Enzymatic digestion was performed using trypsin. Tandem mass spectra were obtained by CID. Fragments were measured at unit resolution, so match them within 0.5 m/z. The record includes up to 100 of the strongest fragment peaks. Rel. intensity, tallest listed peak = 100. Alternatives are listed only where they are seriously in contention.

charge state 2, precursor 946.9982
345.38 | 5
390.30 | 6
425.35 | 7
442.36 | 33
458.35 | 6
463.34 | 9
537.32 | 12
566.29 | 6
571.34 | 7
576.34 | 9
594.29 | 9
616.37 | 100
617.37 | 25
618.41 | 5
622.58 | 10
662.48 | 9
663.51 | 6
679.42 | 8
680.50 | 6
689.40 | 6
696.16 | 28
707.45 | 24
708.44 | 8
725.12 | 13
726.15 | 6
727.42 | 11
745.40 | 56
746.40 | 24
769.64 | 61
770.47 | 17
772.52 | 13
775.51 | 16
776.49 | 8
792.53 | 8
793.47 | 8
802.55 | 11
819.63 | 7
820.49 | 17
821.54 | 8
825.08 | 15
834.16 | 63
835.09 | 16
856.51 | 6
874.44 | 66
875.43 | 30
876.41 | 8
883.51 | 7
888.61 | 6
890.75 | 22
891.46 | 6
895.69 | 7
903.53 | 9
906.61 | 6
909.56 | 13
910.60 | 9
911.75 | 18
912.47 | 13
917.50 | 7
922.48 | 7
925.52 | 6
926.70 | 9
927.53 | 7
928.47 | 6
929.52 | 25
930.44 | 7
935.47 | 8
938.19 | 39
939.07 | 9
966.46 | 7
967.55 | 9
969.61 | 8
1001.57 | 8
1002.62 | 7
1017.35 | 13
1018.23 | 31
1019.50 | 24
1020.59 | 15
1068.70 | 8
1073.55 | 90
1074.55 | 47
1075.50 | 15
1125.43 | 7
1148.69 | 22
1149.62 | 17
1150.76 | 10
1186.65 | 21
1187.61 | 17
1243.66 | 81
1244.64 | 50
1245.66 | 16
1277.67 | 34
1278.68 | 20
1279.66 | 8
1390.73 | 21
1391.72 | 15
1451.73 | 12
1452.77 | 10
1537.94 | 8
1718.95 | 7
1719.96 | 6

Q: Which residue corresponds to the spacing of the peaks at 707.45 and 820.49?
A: Here the gap is 113.04, a match for leucine or isoleucine (L/I) with its residue mass of 113.08.

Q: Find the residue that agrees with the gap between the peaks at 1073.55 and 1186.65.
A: Between the peaks lies a gap of 113.10, matching leucine or isoleucine (L/I), for which the residue mass is 113.08.

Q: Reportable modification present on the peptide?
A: Yes. Reportable: propionamide on C12.

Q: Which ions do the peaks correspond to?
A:
- 345.38: y3 +AVR
- 442.36: y4 +P
- 616.37: y5 +C[Propionamide]
- 745.40: y6 +E
- 874.44: y7 +E
- 1073.55: y9 +KA
- 537.32: y9^2
- 1186.65: y10 +L
- 594.29: y10^2
- 1243.66: y11 +G
- 622.58: y11^2
- 1390.73: y12 +F
- 696.16: y12^2
- 1537.94: y13 +F
- 769.64: y13^2
- 834.16: y14^2 +E
- 890.75: y15^2 +L
- 707.45: b6
- 820.49: b7 +L
- 1019.50: b9 +KA
- 1148.69: b10 +E
- 1277.67: b11 +E
- 1451.73: b12 +C[Propionamide]
- 1718.95: b15 +PAV
- 425.35: y4-NH3
- 727.42: y6-H2O
- 856.51: y7-H2O
- 825.08: y14-H2O^2
- 689.40: b6-H2O
- 802.55: b7-H2O
- 1001.57: b9-H2O
- 679.42: a6
- 792.53: a7
- 938.19: prec-H2O^2
- 617.37: y5 M+1
- 708.44: b6 M+1
- 746.40: y6 M+1
- 821.54: b7 M+1
- 875.43: y7 M+1
- 1020.59: b9 M+1
- 1074.55: y9 M+1
- 1149.62: b10 M+1
- 1187.61: y10 M+1
- 1244.64: y11 M+1
- 1278.68: b11 M+1
- 1391.72: y12 M+1
- 1452.77: b12 M+1
- 1719.96: b15 M+1

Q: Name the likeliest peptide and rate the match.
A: ILEFFGLKAEEC[Propionamide]PAVR (0.90)

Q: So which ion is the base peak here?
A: That's y5 at m/z 616.37, in other words the last 5 residues (CPAVR), charge 1+.